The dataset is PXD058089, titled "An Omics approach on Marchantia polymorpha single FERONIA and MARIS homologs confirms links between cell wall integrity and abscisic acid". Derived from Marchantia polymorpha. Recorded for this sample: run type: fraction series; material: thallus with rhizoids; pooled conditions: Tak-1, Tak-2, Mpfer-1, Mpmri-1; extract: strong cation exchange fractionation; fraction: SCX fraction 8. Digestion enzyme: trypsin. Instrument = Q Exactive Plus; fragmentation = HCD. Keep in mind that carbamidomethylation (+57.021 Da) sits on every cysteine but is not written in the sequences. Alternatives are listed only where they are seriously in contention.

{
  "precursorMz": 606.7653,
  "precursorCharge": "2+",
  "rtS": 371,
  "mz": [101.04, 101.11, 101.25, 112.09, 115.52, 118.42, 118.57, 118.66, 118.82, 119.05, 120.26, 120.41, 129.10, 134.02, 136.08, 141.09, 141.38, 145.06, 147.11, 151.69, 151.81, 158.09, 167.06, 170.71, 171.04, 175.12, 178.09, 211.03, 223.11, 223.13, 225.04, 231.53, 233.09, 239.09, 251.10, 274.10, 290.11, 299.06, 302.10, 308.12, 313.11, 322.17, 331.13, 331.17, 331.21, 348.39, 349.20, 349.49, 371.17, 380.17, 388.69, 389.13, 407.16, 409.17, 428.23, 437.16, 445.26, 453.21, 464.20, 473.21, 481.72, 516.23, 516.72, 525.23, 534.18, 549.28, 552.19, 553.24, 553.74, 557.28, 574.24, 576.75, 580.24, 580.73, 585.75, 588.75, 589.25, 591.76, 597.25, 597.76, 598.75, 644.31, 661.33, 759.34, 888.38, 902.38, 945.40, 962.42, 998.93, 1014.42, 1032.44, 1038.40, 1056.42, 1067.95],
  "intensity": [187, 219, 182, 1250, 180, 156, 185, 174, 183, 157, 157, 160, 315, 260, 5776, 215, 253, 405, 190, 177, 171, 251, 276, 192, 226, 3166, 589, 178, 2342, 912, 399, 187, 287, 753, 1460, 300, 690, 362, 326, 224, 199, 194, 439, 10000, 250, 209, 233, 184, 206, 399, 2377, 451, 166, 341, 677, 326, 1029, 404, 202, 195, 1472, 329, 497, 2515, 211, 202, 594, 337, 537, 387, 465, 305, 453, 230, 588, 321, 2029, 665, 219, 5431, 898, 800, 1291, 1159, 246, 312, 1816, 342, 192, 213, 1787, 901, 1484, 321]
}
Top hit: YSGEDSENRR
Match confidence: confident
Modifications: none | Chemical formula: C47H73N17O21 | Theoretical neutral mass: 1211.5167 Da | Cleavages seen: 7 of 9 | Protein match: Uncharacterized protein (AXG93_1998s1250, A0A176VPV7) | Residues the ladder does not order: S6-E7, N8-R9
Fragment assignments:
175.12	y1
445.26	y3
661.33	y5
331.17	y5^2+
388.69	y6^2+
453.21	y7^2+
962.42	y8
481.72	y8^2+
525.23	y9^2+
251.10	b2
308.12	b3
437.16	b4
552.19	b5
1038.40	b9
158.09	y1-17
428.23	y3-17
557.28	y4-17
644.31	y5-17
322.17	y5-18^2+
759.34	y6-17
380.17	y6-17^2+
888.38	y7-17
945.40	y8-17
473.21	y8-17^2+
1032.44	y9-17
516.23	y9-18^2+
516.72	y9-17^2+
233.09	b2-18
290.11	b3-18
534.18	b5-18
223.11	a2
409.17	a4
597.76	precursor-18^2+
145.06	internal SG
274.10	internal SGE
302.10	internal GED
389.13	internal SGED
112.09	imm. R-17
136.08	imm. Y